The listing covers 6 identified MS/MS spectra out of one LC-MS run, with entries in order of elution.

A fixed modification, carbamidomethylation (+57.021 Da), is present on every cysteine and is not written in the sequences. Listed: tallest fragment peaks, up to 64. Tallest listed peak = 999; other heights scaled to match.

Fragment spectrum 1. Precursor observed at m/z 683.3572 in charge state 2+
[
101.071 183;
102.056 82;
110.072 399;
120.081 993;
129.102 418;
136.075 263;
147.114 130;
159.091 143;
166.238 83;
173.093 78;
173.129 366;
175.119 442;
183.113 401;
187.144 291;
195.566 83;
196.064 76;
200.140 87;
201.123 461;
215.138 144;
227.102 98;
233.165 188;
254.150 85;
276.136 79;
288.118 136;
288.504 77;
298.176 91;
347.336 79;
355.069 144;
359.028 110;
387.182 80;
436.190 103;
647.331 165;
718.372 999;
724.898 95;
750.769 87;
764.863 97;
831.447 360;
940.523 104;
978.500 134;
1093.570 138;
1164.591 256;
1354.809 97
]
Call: VTADFIAQACLR at M+1, 99%
Bond coverage: 6 of 11; Protein match: Midasin (Mdn1, A2ANY6)
Peak assignments:
[
101.071 183 <immonium Q>;
102.056 82 <?>;
110.072 399 <?>;
120.081 993 <immonium F>;
129.102 418 <?>;
136.075 263 <?>;
147.114 130 <?>;
159.091 143 <?>;
166.238 83 <?>;
173.093 78 <internal TA>;
173.129 366 <a2>;
175.119 442 <y1>;
183.113 401 <b2-H2O>;
187.144 291 <?>;
195.566 83 <?>;
196.064 76 <?>;
200.140 87 <?>;
201.123 461 <b2>;
215.138 144 <?>;
227.102 98 <?>;
233.165 188 <?>;
254.150 85 <b3-H2O>;
276.136 79 <?>;
288.118 136 <internal TAD>;
288.504 77 <?>;
298.176 91 <?>;
347.336 79 <?>;
355.069 144 <?>;
359.028 110 <?>;
387.182 80 <b4>;
436.190 103 <?>;
647.331 165 <b6>;
718.372 999 <b7>;
724.898 95 <?>;
750.769 87 <?>;
764.863 97 <?>;
831.447 360 <y7>;
940.523 104 <?>;
978.500 134 <y8>;
1093.570 138 <?>;
1164.591 256 <y10>;
1354.809 97 <?>
]

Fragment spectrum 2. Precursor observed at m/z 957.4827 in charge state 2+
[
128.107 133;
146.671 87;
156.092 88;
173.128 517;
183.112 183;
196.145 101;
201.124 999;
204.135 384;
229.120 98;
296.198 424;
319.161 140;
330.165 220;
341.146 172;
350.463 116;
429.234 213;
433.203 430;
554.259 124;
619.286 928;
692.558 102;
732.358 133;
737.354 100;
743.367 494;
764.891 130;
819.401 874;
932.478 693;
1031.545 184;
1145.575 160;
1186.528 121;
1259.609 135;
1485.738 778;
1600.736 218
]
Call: VTIDPENNVISIWNN[Deamidated]GK, 99%
Bond coverage: 12 of 16; Protein match: DNA topoisomerase 2-alpha (Top2a, Q01320)
Peak assignments:
[
128.107 133 <?>;
146.671 87 <?>;
156.092 88 <?>;
173.128 517 <a2>;
183.112 183 <b2-H2O>;
196.145 101 <?>;
201.124 999 <b2>;
204.135 384 <y2>;
229.120 98 <internal ID>;
296.198 424 <b3-H2O>;
319.161 140 <y3>;
330.165 220 <internal TID>;
341.146 172 <internal PEN>;
350.463 116 <?>;
429.234 213 <b4>;
433.203 430 <y4>;
554.259 124 <internal PENNV>;
619.286 928 <y5>;
692.558 102 <?>;
732.358 133 <y6>;
737.354 100 <?>;
743.367 494 <y13++>;
764.891 130 <?>;
819.401 874 <y7>;
932.478 693 <y8>;
1031.545 184 <y9>;
1145.575 160 <y10>;
1186.528 121 <?>;
1259.609 135 <?>;
1485.738 778 <y13>;
1600.736 218 <y14>
]

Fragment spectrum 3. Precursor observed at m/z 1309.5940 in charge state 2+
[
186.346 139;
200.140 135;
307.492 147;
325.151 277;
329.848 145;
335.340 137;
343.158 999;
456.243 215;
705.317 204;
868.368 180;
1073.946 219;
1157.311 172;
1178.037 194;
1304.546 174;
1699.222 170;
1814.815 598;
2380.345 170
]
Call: EVNLWCPSLNVLCYYGSQEER at M+2, 90%
Bond coverage: 6 of 20; Protein match: SWI/SNF-related matrix-associated actin-dependent regulator of chromatin subfamily A containing DEAD/H box 1 (Smarcad1, Q04692)
Peak assignments:
[
186.346 139 <?>;
200.140 135 <?>;
307.492 147 <?>;
325.151 277 <b3-H2O>;
329.848 145 <?>;
335.340 137 <?>;
343.158 999 <b3>;
456.243 215 <b4>;
705.317 204 <y6>;
868.368 180 <y7>;
1073.946 219 <?>;
1157.311 172 <?>;
1178.037 194 <?>;
1304.546 174 <y10>;
1699.222 170 <?>;
1814.815 598 <y15>;
2380.345 170 <?>
]

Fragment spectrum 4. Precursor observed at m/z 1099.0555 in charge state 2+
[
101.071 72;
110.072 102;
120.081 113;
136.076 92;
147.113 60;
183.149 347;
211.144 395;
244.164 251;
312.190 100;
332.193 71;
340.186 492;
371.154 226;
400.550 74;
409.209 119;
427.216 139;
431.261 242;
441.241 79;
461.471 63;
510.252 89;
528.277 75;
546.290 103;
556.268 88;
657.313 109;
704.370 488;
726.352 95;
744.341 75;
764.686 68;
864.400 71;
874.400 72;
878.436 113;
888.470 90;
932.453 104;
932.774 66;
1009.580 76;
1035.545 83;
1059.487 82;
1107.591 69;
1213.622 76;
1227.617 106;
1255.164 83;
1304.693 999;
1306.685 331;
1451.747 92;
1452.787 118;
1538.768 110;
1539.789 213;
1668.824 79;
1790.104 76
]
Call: TDTPIESFPTAFAISWGQVK at M+2, 90%
Bond coverage: 7 of 19; Protein match: Protein ELYS (Ahctf1, Q8CJF7)
Peak assignments:
[
101.071 72 <immonium Q>;
110.072 102 <?>;
120.081 113 <immonium F>;
136.076 92 <?>;
147.113 60 <y1>;
183.149 347 <?>;
211.144 395 <?>;
244.164 251 <?>;
312.190 100 <internal TPI>;
332.193 71 <internal FAI>;
340.186 492 <internal PIE>;
371.154 226 <?>;
400.550 74 <?>;
409.209 119 <?>;
427.216 139 <internal DTPI>;
431.261 242 <y4>;
441.241 79 <?>;
461.471 63 <?>;
510.252 89 <b5-H2O>;
528.277 75 <?>;
546.290 103 <?>;
556.268 88 <?>;
657.313 109 <b6>;
704.370 488 <y6>;
726.352 95 <?>;
744.341 75 <b7>;
764.686 68 <?>;
864.400 71 <?>;
874.400 72 <?>;
878.436 113 <?>;
888.470 90 <?>;
932.453 104 <?>;
932.774 66 <?>;
1009.580 76 <?>;
1035.545 83 <y9>;
1059.487 82 <?>;
1107.591 69 <?>;
1213.622 76 <?>;
1227.617 106 <?>;
1255.164 83 <?>;
1304.693 999 <y12>;
1306.685 331 <?>;
1451.747 92 <y13>;
1452.787 118 <?>;
1538.768 110 <?>;
1539.789 213 <?>;
1668.824 79 <?>;
1790.104 76 <?>
]

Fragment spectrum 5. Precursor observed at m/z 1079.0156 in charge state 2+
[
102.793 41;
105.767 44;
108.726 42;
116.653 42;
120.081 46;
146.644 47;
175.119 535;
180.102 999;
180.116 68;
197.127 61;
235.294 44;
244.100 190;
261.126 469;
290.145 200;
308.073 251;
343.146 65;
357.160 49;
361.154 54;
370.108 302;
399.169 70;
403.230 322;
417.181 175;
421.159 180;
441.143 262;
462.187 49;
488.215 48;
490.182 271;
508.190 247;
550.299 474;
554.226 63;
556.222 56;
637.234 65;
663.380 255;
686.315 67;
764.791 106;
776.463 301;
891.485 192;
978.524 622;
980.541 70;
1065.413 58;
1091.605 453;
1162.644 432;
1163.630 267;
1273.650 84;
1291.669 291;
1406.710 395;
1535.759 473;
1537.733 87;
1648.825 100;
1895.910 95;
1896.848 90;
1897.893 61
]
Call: IM[Oxidation]CSLEDEALSDLLFLDR at M+1, 99%
Bond coverage: 16 of 17; Protein match: Telomere-associated protein RIF1 (Rif1, J7I1C3)
Peak assignments:
[
102.793 41 <?>;
105.767 44 <?>;
108.726 42 <?>;
116.653 42 <?>;
120.081 46 <immonium F>;
146.644 47 <?>;
175.119 535 <y1>;
180.102 999 <?>;
180.116 68 <?>;
197.127 61 <b2-CH4SO>;
235.294 44 <?>;
244.100 190 <?>;
261.126 469 <b2>;
290.145 200 <y2>;
308.073 251 <internal M[Oxidation]C>;
343.146 65 <?>;
357.160 49 <b3-CH4SO>;
361.154 54 <internal CSL>;
370.108 302 <?>;
399.169 70 <?>;
403.230 322 <y3>;
417.181 175 <?>;
421.159 180 <b3>;
441.143 262 <?>;
462.187 49 <?>;
488.215 48 <?>;
490.182 271 <b4-H2O>;
508.190 247 <b4>;
550.299 474 <y4>;
554.226 63 <?>;
556.222 56 <?>;
637.234 65 <?>;
663.380 255 <y5>;
686.315 67 <b6-CH4SO>;
764.791 106 <?>;
776.463 301 <y6>;
891.485 192 <y7>;
978.524 622 <y8>;
980.541 70 <?>;
1065.413 58 <b9>;
1091.605 453 <y9>;
1162.644 432 <y10>;
1163.630 267 <?>;
1273.650 84 <?>;
1291.669 291 <y11>;
1406.710 395 <y12>;
1535.759 473 <y13>;
1537.733 87 <?>;
1648.825 100 <y14>;
1895.910 95 <y16>;
1896.848 90 <?>;
1897.893 61 <?>
]

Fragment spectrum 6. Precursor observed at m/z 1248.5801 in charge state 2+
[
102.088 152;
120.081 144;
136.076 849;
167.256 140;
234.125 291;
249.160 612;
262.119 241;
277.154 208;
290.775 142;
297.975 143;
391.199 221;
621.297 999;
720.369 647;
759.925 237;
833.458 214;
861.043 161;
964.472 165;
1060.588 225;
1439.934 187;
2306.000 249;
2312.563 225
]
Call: YLNFDDFEEDFNLIVSNCLK at M+1, 90%
Bond coverage: 6 of 19; Protein match: Peregrin (Brpf1, B2RRD7)
Peak assignments:
[
102.088 152 <?>;
120.081 144 <immonium F>;
136.076 849 <immonium Y>;
167.256 140 <?>;
234.125 291 <internal NF-CO>;
249.160 612 <a2>;
262.119 241 <internal NF>;
277.154 208 <b2>;
290.775 142 <?>;
297.975 143 <?>;
391.199 221 <b3>;
621.297 999 <y5>;
720.369 647 <y6>;
759.925 237 <?>;
833.458 214 <y7>;
861.043 161 <?>;
964.472 165 <?>;
1060.588 225 <y9>;
1439.934 187 <?>;
2306.000 249 <?>;
2312.563 225 <?>
]

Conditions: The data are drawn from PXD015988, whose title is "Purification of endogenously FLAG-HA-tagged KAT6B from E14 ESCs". The sample is from Mus musculus. Recorded for this sample: strain: E14 embryonic stem cells; material: nuclear extract; genotype: endogenous N-terminal FLAG-HA-tagged Kat6b; treatment: FLAG affinity purification, bait KAT6B; extract: anti-FLAG pull-down eluate, in-gel trypsin digest. The proteins had been digested by trypsin. Recorded with HCD fragmentation (instrument: Orbitrap Fusion Lumos).